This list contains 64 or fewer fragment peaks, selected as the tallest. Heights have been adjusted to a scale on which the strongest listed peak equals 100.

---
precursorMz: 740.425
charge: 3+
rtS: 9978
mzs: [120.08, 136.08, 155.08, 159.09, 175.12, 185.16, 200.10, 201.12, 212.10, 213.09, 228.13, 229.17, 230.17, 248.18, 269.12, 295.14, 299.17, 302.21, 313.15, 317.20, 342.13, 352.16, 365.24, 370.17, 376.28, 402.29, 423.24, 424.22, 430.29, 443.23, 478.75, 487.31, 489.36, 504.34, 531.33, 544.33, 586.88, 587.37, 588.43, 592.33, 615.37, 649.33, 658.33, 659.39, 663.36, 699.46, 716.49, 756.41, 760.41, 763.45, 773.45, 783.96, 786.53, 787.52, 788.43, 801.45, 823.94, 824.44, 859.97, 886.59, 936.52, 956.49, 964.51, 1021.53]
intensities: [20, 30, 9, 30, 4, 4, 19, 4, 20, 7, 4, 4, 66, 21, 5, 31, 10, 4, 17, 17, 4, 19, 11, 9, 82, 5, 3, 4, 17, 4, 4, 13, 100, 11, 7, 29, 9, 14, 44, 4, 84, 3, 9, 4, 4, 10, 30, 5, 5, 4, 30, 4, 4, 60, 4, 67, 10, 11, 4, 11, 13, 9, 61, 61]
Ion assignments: y1 +K(+229.16) (376.28); y2 +L (489.36); y3 +V (588.43); y4 +Q (716.49); y5 +A (787.52); y6 +V (886.59); b1 +(+229.16)-S (317.20); b2 +I (430.29); b3 +G (487.31); b4 +Q (615.37); b5 +W (801.45); b6 +Y (964.51); b7 +G (1021.53); y4-NH3 (699.46); a2 (402.29); a4 (587.37); a5 (773.45); a6 (936.52); internal-GP (155.08); internal-AQ (200.10); internal-TV (201.12); internal-PN (212.10); internal-QV (228.13); internal-GPN (269.12); internal-PNT-H2O (295.14); internal-IGQ (299.17); internal-PNT (313.15); internal-GPNT (370.17); Imm-Y (136.08); Imm-W (159.09); whole tag (230.17)
Candidates:
1. (+229.16)-SIGQWYGPNTVAQVLK(+229.16) | 99%
Molecular formula: C97[13C]8H165N23[15N]2O27
Theoretical neutral mass: 2218.2516 Da
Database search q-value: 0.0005
Protein match: Cysteine protease ATG4B (ATG4B, Q9Y4P1)
Taxon: Homo sapiens
Order not fixed by the main ion series: P8-T10

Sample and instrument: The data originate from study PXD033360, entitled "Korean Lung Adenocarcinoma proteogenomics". The sample material stems from Homo sapiens. The peptides result from digestion with trypsin. Setup: Q Exactive, HCD.